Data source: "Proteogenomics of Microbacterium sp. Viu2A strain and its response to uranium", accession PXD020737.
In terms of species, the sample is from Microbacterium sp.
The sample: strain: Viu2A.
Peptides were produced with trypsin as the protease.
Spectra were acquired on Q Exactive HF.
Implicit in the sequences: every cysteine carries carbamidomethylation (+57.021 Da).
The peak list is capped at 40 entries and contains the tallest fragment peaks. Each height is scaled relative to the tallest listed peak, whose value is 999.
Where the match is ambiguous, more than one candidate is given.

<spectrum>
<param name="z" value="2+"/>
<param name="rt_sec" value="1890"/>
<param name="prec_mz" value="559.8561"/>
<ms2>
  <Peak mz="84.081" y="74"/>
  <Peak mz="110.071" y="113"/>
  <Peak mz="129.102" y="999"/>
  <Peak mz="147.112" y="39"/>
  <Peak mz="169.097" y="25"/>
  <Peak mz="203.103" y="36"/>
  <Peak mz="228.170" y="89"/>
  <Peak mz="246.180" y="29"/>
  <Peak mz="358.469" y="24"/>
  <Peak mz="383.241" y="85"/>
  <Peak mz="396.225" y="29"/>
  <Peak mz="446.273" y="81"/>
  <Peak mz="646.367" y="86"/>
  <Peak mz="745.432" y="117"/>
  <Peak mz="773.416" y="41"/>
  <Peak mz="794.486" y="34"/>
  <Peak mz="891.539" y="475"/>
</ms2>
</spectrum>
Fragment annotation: y1-H2O = 129.102 | y8 = 891.539 | Imm-H = 110.071 | b2 = 228.170 | int. PGQLIH = 646.367 | y3 = 383.241 | y8^2 = 446.273 | Imm-K-NH3 = 84.081 | y1 = 147.112 | y7 = 794.486 | int. PGQL = 396.225 | y2 = 246.180
Best hit: VKPGQLIHVK [0.99]
Modifications: none
Elemental formula: C52H91N15O12
Share of listed intensity explained: 90%
Neutral mass: 1117.698 Da
Order not shown by the fragments: V1-K2, G4-I7